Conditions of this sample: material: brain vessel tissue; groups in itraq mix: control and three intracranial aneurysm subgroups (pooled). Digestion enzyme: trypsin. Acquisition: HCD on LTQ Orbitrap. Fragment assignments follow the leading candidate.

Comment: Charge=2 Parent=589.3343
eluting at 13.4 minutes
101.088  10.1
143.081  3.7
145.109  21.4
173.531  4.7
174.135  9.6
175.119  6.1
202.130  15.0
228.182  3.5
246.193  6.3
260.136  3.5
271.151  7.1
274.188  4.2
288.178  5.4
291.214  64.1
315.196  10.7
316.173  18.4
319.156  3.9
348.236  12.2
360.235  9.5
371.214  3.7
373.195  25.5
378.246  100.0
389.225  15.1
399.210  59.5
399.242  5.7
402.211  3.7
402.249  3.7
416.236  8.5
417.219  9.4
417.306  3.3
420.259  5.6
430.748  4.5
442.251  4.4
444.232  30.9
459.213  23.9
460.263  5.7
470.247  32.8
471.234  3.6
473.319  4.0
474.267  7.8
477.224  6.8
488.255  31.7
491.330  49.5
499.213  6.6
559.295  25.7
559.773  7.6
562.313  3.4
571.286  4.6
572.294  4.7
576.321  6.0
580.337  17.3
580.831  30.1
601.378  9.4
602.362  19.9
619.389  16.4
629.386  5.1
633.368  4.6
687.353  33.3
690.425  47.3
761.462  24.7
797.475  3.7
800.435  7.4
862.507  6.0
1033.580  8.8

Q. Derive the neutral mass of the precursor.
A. A neutral mass of 1176.654 Da follows from (m/z − 1.00728) × 2.

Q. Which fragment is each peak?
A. y1 at 291.214, y2 at 378.246, y3 at 491.330, y4 at 619.389, y5 at 690.425, y6 at 761.462, y7 at 862.507, b1 at 202.130, b2 at 316.173, b3 at 417.219, b4 at 488.255, b5 at 559.295, b6 at 687.353, b7 at 800.435, y1-NH3 at 274.188, y2-H2O at 360.235, y3-H2O at 473.319, y4-H2O at 601.378, y4-NH3 at 602.362, b3-H2O at 399.210, b4-H2O at 470.247, b4-NH3 at 471.234, a1 at 174.135, a2 at 288.178, a3 at 389.225, a4 at 460.263, parent-H2O 2+ at 580.337, parent-NH3 2+ at 580.831, AA internal at 143.081, intact tag at 145.109

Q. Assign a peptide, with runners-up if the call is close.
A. (+144.10)-GNTAAQLSK(+144.10), 90%

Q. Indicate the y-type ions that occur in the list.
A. y1, y2, y3, y4, y5, y6 and y7.

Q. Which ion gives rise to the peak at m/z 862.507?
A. Peak m/z 862.507 -> y7: the last 7 residues (TAAQLSK), charge 1+.

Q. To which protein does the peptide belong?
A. Leukocyte elastase inhibitor (SERPINB1, P30740), residues 48 to 56.

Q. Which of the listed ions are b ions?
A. b1, b2, b3, b4, b5, b6 and b7.